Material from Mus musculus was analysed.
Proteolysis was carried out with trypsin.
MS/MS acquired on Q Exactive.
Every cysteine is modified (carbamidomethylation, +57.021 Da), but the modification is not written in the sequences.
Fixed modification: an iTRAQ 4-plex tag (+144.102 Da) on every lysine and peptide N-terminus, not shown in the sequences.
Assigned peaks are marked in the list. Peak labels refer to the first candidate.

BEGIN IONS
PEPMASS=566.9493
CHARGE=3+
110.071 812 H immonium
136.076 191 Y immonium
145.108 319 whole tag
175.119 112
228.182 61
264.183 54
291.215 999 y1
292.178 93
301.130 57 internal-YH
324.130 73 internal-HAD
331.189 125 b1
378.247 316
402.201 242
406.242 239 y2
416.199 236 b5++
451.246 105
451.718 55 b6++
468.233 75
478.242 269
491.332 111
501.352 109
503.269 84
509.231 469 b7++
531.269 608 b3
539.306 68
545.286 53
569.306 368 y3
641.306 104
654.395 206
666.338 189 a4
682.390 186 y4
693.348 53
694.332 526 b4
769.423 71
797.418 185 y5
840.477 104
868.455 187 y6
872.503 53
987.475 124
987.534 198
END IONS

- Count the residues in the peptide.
  The peptide is 11 residues long.

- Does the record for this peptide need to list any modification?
  No, nothing to report.

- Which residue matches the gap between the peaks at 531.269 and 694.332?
  Gap of 163.063 observed, consistent with residue mass 163.063 for tyrosine (Y).

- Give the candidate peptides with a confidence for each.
  1. WAEYHADIYDK [0.99]

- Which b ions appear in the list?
  b1, b3, b4, b5, b6 and b7.

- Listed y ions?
  y1, y2, y3, y4, y5 and y6.

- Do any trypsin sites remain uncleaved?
  Zero.